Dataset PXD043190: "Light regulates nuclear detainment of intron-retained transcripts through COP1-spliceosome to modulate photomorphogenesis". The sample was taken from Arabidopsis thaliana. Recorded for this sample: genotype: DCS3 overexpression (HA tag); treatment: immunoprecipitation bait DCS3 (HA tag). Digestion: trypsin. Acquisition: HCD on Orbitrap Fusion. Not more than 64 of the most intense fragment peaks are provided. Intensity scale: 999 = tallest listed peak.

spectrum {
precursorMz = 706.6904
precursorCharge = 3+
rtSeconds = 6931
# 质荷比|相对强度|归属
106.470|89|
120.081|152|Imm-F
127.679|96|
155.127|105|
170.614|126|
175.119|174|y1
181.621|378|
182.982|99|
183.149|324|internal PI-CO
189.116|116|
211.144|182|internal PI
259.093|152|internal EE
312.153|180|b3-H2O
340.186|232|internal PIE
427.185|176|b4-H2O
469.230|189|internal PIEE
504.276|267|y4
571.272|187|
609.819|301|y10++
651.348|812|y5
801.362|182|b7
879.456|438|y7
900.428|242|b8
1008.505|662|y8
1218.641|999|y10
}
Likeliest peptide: ETVDLENVPIEEVFESLR
Probability: 0.90
Mass error: -1.6 ppm
Intensity explained: 83%
Bonds covered: 7 of 17
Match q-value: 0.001
Protein: ATPase 11, plasma membrane-type (AHA11, Q9LV11)
Position in protein: 14-31
Taxon: Arabidopsis thaliana
Precursor neutral mass: 2117.049 Da
Stretches of unproven order: E1-N7, P9-I10, E12-V13, E15-L17